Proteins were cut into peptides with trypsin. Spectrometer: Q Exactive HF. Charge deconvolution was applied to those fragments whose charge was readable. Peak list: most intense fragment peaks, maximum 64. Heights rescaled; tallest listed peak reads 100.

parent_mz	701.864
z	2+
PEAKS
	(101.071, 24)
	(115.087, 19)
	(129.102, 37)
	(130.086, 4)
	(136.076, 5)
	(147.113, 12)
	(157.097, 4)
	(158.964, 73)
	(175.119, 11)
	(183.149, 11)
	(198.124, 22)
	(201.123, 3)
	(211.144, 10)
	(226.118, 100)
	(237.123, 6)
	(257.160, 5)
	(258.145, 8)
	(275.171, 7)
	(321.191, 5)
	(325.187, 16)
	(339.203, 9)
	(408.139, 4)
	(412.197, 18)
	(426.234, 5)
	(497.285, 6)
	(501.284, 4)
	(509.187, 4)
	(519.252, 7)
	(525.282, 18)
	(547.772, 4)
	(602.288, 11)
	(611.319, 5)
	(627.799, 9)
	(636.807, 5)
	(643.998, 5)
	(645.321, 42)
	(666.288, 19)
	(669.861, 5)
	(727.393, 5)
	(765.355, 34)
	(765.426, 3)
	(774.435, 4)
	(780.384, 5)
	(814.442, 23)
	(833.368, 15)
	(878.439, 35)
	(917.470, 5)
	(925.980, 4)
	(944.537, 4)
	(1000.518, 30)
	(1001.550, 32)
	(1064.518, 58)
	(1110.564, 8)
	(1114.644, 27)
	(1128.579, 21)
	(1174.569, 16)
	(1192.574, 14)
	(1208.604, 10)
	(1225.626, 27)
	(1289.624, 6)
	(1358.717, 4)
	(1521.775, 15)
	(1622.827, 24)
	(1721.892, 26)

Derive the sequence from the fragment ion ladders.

The precursor, m/z 701.864 with charge state 2+, has neutral mass 1401.713 Da.

y series (read from the C-terminus; start 19.018, water plus a proton):
y1 175.119: +156.101 = R
y 519.252: +344.133 = a stretch of undetermined residues
y 666.288: +147.036 = M(+15.99)
y 765.355: +99.067 = V
y 878.439: +113.084 = L/I
y 1064.518: +186.079 = W
y 1192.574: +128.056 = Q
y 1289.624: +97.050 = P
From: last y ion; to: whole peptide (MH+); difference: 113.10 = L/I

With a proton (1.007) as the starting point, the b ladder from the N-terminus reads:
b2 211.144: +210.137 = perhaps L/I + P (order unknown)
b3 339.203: +128.059 = Q
b4 525.282: +186.079 = W

From these steps alone: LPQWLVM[Oxidation]<gap 344.133>R. Any L could be I.

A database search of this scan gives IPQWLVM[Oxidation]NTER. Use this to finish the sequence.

Gap 344.133 -> NTE (344.133)
The whole peptide comes to 1401.707 Da, against 1401.713 measured.

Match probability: 99%
Annotation: {"1064.518": "y8", "645.321": "y10(2+)", "878.439": "y7", "765.355": "y6", "1000.518": "y8-CH4SO", "1225.626": "y10-CH4SO", "101.071": "Imm-Q", "814.442": "y7-CH4SO", "1128.579": "y9-CH4SO", "666.288": "y5", "525.282": "b4", "412.197": "PQW internal", "1174.569": "y9-H2O", "1192.574": "y9", "183.149": "a2", "602.288": "y5-CH4SO", "175.119": "y1", "211.144": "b2", "339.203": "b3", "519.252": "y4", "497.285": "a4", "1289.624": "y10", "636.807": "y10-NH3(2+)", "321.191": "b3-H2O", "669.861": "precursor-CH4SO(2+)"}